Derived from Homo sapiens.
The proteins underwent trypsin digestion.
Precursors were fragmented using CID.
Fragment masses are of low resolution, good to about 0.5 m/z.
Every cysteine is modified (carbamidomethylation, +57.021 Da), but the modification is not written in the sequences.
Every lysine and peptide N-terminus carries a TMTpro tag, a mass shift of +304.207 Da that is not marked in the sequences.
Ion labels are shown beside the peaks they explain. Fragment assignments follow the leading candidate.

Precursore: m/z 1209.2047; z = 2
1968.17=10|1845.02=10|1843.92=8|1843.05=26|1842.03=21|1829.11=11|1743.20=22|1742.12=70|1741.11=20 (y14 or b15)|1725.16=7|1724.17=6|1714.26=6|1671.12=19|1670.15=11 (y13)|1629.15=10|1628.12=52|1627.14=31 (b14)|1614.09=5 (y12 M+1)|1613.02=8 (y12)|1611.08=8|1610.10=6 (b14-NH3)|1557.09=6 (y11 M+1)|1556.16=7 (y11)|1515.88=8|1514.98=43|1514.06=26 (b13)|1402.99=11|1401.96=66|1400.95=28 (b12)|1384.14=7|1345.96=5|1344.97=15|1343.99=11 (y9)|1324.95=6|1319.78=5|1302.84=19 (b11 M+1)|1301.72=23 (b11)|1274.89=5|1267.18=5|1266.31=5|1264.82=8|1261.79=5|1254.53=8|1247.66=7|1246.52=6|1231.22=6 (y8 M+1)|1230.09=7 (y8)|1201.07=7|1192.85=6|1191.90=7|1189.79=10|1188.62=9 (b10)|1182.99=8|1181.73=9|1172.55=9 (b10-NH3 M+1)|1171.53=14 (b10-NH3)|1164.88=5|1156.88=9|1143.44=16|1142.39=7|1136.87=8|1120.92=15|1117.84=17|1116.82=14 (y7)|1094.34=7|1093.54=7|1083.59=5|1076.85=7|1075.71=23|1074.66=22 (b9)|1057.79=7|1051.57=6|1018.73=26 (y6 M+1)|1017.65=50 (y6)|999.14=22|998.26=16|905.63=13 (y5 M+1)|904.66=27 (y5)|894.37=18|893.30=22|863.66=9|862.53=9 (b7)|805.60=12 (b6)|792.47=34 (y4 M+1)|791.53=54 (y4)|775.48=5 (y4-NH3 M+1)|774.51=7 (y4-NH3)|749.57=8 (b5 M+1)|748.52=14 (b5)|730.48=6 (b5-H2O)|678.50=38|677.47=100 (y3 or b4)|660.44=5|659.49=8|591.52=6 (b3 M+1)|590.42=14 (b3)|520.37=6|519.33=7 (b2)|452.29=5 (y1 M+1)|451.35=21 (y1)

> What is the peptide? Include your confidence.
TLASAGGPDNLVLLNPEK
Assignment confidence: 0.99